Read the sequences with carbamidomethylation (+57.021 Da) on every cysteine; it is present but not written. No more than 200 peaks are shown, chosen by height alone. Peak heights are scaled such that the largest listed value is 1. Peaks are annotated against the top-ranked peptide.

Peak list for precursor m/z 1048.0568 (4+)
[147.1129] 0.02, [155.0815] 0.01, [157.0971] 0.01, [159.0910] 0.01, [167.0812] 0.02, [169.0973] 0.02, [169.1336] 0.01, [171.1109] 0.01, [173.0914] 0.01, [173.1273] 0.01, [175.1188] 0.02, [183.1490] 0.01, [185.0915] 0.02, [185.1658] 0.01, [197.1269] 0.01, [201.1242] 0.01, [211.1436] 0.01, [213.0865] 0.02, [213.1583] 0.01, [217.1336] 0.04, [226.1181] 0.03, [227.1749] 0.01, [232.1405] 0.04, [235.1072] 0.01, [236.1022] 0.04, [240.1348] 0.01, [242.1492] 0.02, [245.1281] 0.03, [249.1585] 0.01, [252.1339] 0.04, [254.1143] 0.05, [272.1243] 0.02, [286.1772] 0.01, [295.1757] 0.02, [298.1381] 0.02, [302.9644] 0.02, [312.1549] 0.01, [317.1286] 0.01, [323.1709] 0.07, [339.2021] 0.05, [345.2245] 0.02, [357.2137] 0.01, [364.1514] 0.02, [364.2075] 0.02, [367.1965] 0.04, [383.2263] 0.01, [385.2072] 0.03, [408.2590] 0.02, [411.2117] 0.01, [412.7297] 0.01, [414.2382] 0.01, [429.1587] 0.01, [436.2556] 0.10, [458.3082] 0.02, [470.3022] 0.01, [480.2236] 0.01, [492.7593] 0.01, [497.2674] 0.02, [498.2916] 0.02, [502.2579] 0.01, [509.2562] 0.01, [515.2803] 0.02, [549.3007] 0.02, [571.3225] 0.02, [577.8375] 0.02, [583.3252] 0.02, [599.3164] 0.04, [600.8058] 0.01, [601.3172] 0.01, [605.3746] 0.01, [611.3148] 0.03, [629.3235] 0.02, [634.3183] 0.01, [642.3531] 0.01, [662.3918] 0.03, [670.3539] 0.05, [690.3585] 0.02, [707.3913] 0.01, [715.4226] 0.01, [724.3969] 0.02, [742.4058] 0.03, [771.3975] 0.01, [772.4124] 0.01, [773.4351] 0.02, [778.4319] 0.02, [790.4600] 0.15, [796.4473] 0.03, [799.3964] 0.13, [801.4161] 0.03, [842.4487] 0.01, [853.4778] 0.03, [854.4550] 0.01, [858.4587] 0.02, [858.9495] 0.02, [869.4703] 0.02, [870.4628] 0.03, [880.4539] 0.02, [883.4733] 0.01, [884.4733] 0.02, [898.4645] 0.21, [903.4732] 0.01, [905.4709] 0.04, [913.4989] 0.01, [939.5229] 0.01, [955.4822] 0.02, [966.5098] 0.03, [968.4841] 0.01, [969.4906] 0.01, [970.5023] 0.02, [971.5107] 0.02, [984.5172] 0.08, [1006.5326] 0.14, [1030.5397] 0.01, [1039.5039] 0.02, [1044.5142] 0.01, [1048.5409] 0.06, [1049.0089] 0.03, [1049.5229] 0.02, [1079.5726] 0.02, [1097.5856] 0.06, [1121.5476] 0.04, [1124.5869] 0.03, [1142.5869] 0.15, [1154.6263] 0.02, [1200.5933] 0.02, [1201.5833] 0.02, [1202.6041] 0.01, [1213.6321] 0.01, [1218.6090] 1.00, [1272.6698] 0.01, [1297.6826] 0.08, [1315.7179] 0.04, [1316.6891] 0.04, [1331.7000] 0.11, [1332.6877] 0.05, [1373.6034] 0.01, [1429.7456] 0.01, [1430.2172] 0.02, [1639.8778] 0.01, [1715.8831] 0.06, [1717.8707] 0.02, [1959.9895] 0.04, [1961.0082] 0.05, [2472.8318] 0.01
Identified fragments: b2-18 at 155.0815; internal PS-28 at 157.0971; internal PS-18 at 167.0812; internal PA at 169.0973; internal VP-28 at 169.1336; internal LG at 171.1109; b2 at 173.0914; internal SL-28 at 173.1273; y1 at 175.1188; internal LP-28 at 183.1490; internal PS at 185.0915; internal VP at 197.1269; internal SL at 201.1242; internal LP at 211.1436; internal PD at 213.0865; internal ML-28 at 217.1336; internal LL at 227.1749; y2 at 232.1405; internal YA at 235.1072; internal LQ at 242.1492; internal ML at 245.1281; internal PSS-18 at 254.1143; internal PSS at 272.1243; b3 at 286.1772; internal PALG at 339.2021; y3 at 345.2245; internal YAE at 364.1514; internal TPAL at 383.2263; internal PSSL at 385.2072; b4 at 414.2382; internal PDTD at 429.1587; y4 at 458.3082; b5-18 at 497.2674; internal PSSLL at 498.2916; b5 at 515.2803; internal PALGML at 583.3252; y11-18^2+ at 600.8058; y11-18^2+ iso1 at 601.3172; y5 at 605.3746; internal PFPSSL at 629.3235; y6 at 662.3918; y7-17 at 773.4351; b8-18 at 778.4319; y7 at 790.4600; b8 at 796.4473; y15-17^2+ at 801.4161; b9 at 853.4778; y16^2+ at 858.4587; y16^2+ iso1 at 858.9495; y8 at 905.4709; b10-18 at 966.5098; y18-18^2+ at 971.5107; b10 at 984.5172; y9 at 1006.5326; b11-18 at 1079.5726; b11 at 1097.5856; y10 at 1121.5476; y11-18 at 1200.5933; y11-18 iso1 at 1201.5833; y22-18^2+ at 1202.6041; y11 at 1218.6090; b13-18 at 1297.6826; b13 at 1315.7179; y12 at 1331.7000; y12 iso1 at 1332.6877; y16 at 1715.8831; y18 at 1959.9895; y18 iso1 at 1961.0082
Peptide call: TALQTPALGMLFAPP[Oxidation]GALYAEVPFPSSLLPDTDQGFLLGR picked at isotope +1 - 90% or TALQTPALGMLFAP[Oxidation]PGALYAEVPFPSSLLPDTDQGFLLGR picked at isotope +1 - 5%
Explained intensity: 60%
Backbone bonds with an ion: 23 of 39
Observed mass: 4188.198 Da (M+1 peak)
Residues whose order the peaks leave open: T1-A2, P6-L8, F12-A13, P14-V22, P23-F24, P25-L28

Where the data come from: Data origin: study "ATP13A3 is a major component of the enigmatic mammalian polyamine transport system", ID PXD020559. The sample originates from Cricetulus griseus. Recorded for this sample: strain: CHO cells; material: cells; extract: membrane fraction. The digesting enzyme was trypsin. Spectra were acquired on Q Exactive HF. The peak lists were processed by MaxQuant, which moves fragments of known charge to their 1+ m/z.